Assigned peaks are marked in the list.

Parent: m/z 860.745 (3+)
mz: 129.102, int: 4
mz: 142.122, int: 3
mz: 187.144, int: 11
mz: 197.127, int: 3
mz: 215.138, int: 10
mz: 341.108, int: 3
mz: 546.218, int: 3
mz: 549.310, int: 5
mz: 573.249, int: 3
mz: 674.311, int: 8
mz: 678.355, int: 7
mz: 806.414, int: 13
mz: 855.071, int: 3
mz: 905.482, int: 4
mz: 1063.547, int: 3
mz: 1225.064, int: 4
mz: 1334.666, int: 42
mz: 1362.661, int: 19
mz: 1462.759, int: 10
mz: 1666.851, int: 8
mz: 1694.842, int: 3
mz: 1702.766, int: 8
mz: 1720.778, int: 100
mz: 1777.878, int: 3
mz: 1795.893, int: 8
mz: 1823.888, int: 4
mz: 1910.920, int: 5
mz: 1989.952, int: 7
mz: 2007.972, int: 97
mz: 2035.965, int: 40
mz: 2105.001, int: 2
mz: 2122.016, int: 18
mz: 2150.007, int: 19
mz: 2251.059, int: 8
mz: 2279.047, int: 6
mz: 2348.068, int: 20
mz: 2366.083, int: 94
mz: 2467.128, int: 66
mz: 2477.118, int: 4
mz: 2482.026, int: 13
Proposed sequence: none found

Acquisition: Sample source (organism): Mus musculus. Peptides were generated by digestion with trypsin. Data acquired on Orbitrap Fusion Lumos. Charge deconvolution was applied to those fragments whose charge was readable.